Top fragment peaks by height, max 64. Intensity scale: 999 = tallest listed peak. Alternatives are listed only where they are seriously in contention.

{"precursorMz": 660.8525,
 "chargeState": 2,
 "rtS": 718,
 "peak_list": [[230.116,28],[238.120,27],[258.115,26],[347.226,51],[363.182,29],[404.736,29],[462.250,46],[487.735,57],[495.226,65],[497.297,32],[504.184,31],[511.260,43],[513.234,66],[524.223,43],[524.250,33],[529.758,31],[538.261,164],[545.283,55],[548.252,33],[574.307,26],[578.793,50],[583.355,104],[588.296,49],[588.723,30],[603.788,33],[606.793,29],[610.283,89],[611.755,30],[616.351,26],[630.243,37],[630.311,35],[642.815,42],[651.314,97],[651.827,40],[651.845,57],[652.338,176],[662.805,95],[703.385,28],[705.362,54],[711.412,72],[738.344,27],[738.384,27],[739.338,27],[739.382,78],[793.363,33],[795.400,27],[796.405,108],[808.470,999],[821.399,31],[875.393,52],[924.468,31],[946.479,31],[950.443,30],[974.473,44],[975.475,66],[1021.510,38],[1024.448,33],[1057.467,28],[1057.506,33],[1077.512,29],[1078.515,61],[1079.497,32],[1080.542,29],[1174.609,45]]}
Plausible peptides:
- (-18.01)-EESGKPGAHVTVK - likely, 65%
- other - unlikely, 35%
Fragment annotation:
808.470 → y8+
652.338 → p-NH3++
538.261 → b11++
583.355 → y5+
610.283 → b6+
711.412 → y7+
513.234 → b5+
495.226 → b5-H2O+
487.735 → b10++
651.845 → p-H2O++
875.393 → b9+
347.226 → y3+
578.793 → b12-H2O++
1174.609 → b12+
974.473 → b10+
1057.506 → b11-H2O+
497.297 → y10++
529.758 → b11-NH3++
946.479 → a10+
404.736 → y8++
738.344 → b8+

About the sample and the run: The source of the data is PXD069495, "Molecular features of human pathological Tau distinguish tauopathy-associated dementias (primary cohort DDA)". Source species: Homo sapiens. Digestion enzyme: trypsin. The mass spectrometer used for acquisition was timsTOF Pro.